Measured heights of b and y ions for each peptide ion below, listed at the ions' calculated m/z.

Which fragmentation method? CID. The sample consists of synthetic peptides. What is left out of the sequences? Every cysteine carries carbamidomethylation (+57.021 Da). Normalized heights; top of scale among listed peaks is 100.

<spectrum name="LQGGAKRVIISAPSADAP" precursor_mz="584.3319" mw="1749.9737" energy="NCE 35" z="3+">
<mz_values>187.108 242.150 278.166 299.171 302.135 356.193 356.217 373.172 405.751 427.230 460.204 462.293 518.835 557.257 562.351 597.870 598.835 628.294 646.396 662.883 689.912 698.401 711.426 715.326 725.430 726.912 755.423 782.944 810.494 818.462 819.452 828.410 923.578 1036.663 1040.562 1194.732 1196.663</mz_values>
<intensity_values>1 1 1 1 1 1 1 1 1 1 1 1 1 1 2 2 1 1 1 1 2 1 1 1 3 1 1 15 1 100 22 1 1 1 1 1 1</intensity_values>
<annotation>"y2" "b2" "b6²⁺" "b3" "y3" "b4" "b7²⁺" "y4" "b8²⁺" "b5" "y5" "b9²⁺" "b10²⁺" "y6" "b11²⁺" "b12²⁺" "y12²⁺" "y7" "b13²⁺" "y13²⁺" "b14²⁺" "y14²⁺" "b7" "y8" "b15²⁺" "y15²⁺" "y16²⁺" "b16²⁺" "b8" "b17²⁺" "y17²⁺" "y9" "b9" "b10" "y11" "b12" "y12"</annotation>
</spectrum>

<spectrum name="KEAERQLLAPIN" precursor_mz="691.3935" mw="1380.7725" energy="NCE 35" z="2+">
<mz_values>246.145 258.145 329.182 343.198 414.235 428.238 458.225 462.785 484.780 520.298 527.306 527.319 568.825 614.326 625.367 627.346 640.403 742.384 768.461 855.468 924.562 968.552 1039.589 1053.605 1124.642 1136.642 1249.726 1253.685</mz_values>
<intensity_values>2 1 1 32 17 1 1 1 3 11 2 2 20 2 46 2 1 2 1 9 4 37 100 1 4 1 1 5</intensity_values>
<annotation>"y2" "b2" "b3" "y3" "y4" "b7²⁺" "b4" "y8²⁺" "b8²⁺" "b9²⁺" "y9²⁺" "y5" "b10²⁺" "b5" "b11²⁺" "y11²⁺" "y6" "b6" "y7" "b7" "y8" "b8" "b9" "y9" "y10" "b10" "b11" "y11"</annotation>
</spectrum>

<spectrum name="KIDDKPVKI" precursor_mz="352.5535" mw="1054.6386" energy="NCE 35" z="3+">
<mz_values>132.102 179.110 180.136 228.663 242.186 260.197 292.710 300.671 349.198 350.224 357.213 359.265 398.732 407.737 456.318 464.279 472.240 584.413 600.335 697.388 699.440 796.456 814.467</mz_values>
<intensity_values>9 1 1 46 3 8 57 9 1 13 26 5 2 8 100 52 28 2 8 1 1 1 1</intensity_values>
<annotation>"y1" "b3²⁺" "y3²⁺" "y4²⁺" "b2" "y2" "y5²⁺" "b5²⁺" "b6²⁺" "y6²⁺" "b3" "y3" "b7²⁺" "y7²⁺" "y4" "y8²⁺" "b4" "y5" "b5" "b6" "y6" "b7" "y7"</annotation>
</spectrum>

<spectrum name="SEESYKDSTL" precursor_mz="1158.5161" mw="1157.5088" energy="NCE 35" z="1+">
<mz_values>346.124 433.157 563.304 596.220 724.315 726.367 813.399 839.342 926.374 942.441 1027.422 1071.484</mz_values>
<intensity_values>4 3 59 19 16 30 45 100 75 32 89 1</intensity_values>
<annotation>"b3" "b4" "y5" "b5" "b6" "y6" "y7" "b7" "b8" "y8" "b9" "y9"</annotation>
</spectrum>

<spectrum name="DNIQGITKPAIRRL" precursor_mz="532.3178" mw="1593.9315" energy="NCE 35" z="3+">
<mz_values>230.077 279.198 288.203 314.716 343.161 363.243 427.290 444.304 471.220 477.814 484.264 519.783 534.356 557.388 562.867 576.325 626.896 628.425 641.325 654.375 683.438 725.478 732.426 740.460 742.373 853.573 870.468 954.621 967.521 1307.743</mz_values>
<intensity_values>28 1 1 1 11 7 6 4 2 23 3 1 1 1 95 1 100 3 1 1 51 4 5 1 1 1 1 1 1 1</intensity_values>
<annotation>"b2" "y4²⁺" "y2" "y5²⁺" "b3" "y6²⁺" "y7²⁺" "y3" "b4" "y8²⁺" "b9²⁺" "b10²⁺" "y9²⁺" "y4" "y10²⁺" "b11²⁺" "y11²⁺" "y5" "b6" "b12²⁺" "y12²⁺" "y6" "b13²⁺" "y13²⁺" "b7" "y7" "b8" "y8" "b9" "b12"</annotation>
</spectrum>

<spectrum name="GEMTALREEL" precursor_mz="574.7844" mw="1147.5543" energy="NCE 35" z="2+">
<mz_values>187.071 261.145 318.112 330.190 365.708 380.195 390.187 416.232 419.159 481.752 490.197 509.237 546.274 546.288 603.281 659.372 730.409 759.382 831.457 888.424 962.498 1017.467</mz_values>
<intensity_values>5 5 8 1 1 1 7 5 16 43 23 100 49 49 21 58 32 28 34 20 14 30</intensity_values>
<annotation>"b2" "y2" "b3" "y5²⁺" "y6²⁺" "b7²⁺" "y3" "y7²⁺" "b4" "y8²⁺" "b5" "b9²⁺" "y9²⁺" "y4" "b6" "y5" "y6" "b7" "y7" "b8" "y8" "b9"</annotation>
</spectrum>

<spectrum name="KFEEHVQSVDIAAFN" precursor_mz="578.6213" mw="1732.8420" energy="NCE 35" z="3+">
<mz_values>203.110 276.171 280.129 336.161 351.166 385.695 405.213 422.203 493.241 542.775 600.288 650.314 656.830 665.325 671.315 692.349 727.867 770.383 801.402 836.415 898.442 985.474 1084.542 1454.727</mz_values>
<intensity_values>1 1 7 1 1 1 1 1 1 1 1 1 2 1 1 15 38 1 100 1 1 1 1 1</intensity_values>
<annotation>"b3²⁺" "b2" "y2" "b5²⁺" "y3" "b6²⁺" "b3" "y4" "b8²⁺" "b9²⁺" "b10²⁺" "y6" "b11²⁺" "y12²⁺" "b5" "b12²⁺" "b13²⁺" "b6" "b14²⁺" "y8" "b7" "b8" "b9" "b13"</annotation>
</spectrum>

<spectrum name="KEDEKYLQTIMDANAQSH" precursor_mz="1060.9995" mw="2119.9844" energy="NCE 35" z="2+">
<mz_values>371.167 373.172 442.204 493.722 502.214 544.245 556.247 568.285 608.275 627.284 630.309 690.347 742.311 746.348 747.861 783.379 793.373 810.396 840.401 873.352 874.917 875.919 906.457 932.431 939.949 983.465 986.436 996.952 1034.515 1087.484 1135.563 1215.542 1248.647 1328.626 1379.688 1491.690 1494.714 1565.752 1619.785 1679.795 1748.827 1750.832 1863.854 1878.890 1965.922</mz_values>
<intensity_values>4 14 10 1 8 1 17 1 1 76 35 1 38 1 2 1 20 4 2 93 30 10 59 29 18 43 52 30 76 72 31 29 81 57 44 46 100 17 15 13 25 18 2 19 9</intensity_values>
<annotation>"y3" "b3" "y4" "y9²⁺" "b4" "y10²⁺" "y5" "b9²⁺" "y11²⁺" "y6" "b5" "b11²⁺" "y7" "y13²⁺" "b12²⁺" "b13²⁺" "b6" "y14²⁺" "b14²⁺" "y8" "y15²⁺" "b15²⁺" "b7" "y16²⁺" "b16²⁺" "b17²⁺" "y9" "y17²⁺" "b8" "y10" "b9" "y11" "b10" "y12" "b11" "y13" "b12" "b13" "y14" "b14" "y15" "b15" "y16" "b16" "b17"</annotation>
</spectrum>

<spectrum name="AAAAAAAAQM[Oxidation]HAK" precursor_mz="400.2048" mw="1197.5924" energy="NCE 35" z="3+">
<mz_values>143.081 147.113 178.108 214.119 218.150 251.626 285.156 315.655 351.174 355.209 356.193 386.692 422.211 427.230 457.729 491.232 493.248 498.267 502.244 526.751 528.766 564.285 569.304 630.303 697.363 701.340 772.377 843.414 844.398 914.451</mz_values>
<intensity_values>7 1 1 2 1 1 2 1 1 1 1 2 3 1 11 1 14 1 1 1 100 8 1 1 1 1 1 1 1 1</intensity_values>
<annotation>"b2" "y1" "y3²⁺" "b3" "y2" "y4²⁺" "b4" "y5²⁺" "y6²⁺" "y3" "b5" "y7²⁺" "y8²⁺" "b6" "y9²⁺" "b11²⁺" "y10²⁺" "b7" "y4" "b12²⁺" "y11²⁺" "y12²⁺" "b8" "y5" "b9" "y6" "y7" "y8" "b10" "y9"</annotation>
</spectrum>

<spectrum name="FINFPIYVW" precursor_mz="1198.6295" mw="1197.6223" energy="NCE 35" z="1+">
<mz_values>375.203 467.229 522.271 580.313 619.324 677.366 732.408 824.434 895.471 938.477 994.540 1051.561</mz_values>
<intensity_values>1 1 3 1 2 27 9 9 27 5 100 1</intensity_values>
<annotation>"b3" "y3" "b4" "y4" "b5" "y5" "b6" "y6" "b7" "y7" "b8" "y8"</annotation>
</spectrum>

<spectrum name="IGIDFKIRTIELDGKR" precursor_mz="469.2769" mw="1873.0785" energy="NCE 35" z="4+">
<mz_values>152.111 159.092 171.113 175.119 180.621 196.787 238.135 277.496 284.197 294.677 303.214 311.178 315.196 348.878 359.198 360.235 363.212 386.573 394.239 399.224 400.907 415.740 429.587 443.605 475.262 505.624 522.814 524.631 530.970 544.315 546.292 567.330 579.356 588.346 600.857 643.877 664.904 674.387 700.419 717.389 738.438 757.932 786.443 787.471 795.952 830.473 850.491 852.494 931.521 943.572 1044.620 1157.704 1286.747</mz_values>
<intensity_values>1 1 1 3 5 1 3 1 1 8 1 1 1 1 1 3 1 1 1 3 1 1 1 1 4 1 1 2 20 1 1 1 1 100 4 9 2 1 2 1 2 13 1 1 2 1 1 1 1 1 1 1 1</intensity_values>
<annotation>"y2²⁺" "y4³⁺" "b2" "y1" "y3²⁺" "y5³⁺" "y4²⁺" "y7³⁺" "b3" "y5²⁺" "y2" "y8³⁺" "b8³⁺" "b9³⁺" "y6²⁺" "y3" "y9³⁺" "b10³⁺" "b7²⁺" "b4" "y10³⁺" "y7²⁺" "b11³⁺" "y11³⁺" "y4" "b13³⁺" "b9²⁺" "b14³⁺" "y13³⁺" "y9²⁺" "b5" "b15³⁺" "b10²⁺" "y5" "y10²⁺" "b11²⁺" "y11²⁺" "b6" "b12²⁺" "y6" "y12²⁺" "b13²⁺" "b14²⁺" "b7" "y13²⁺" "y7" "b15²⁺" "y14²⁺" "y8" "b8" "b9" "b10" "b11"</annotation>
</spectrum>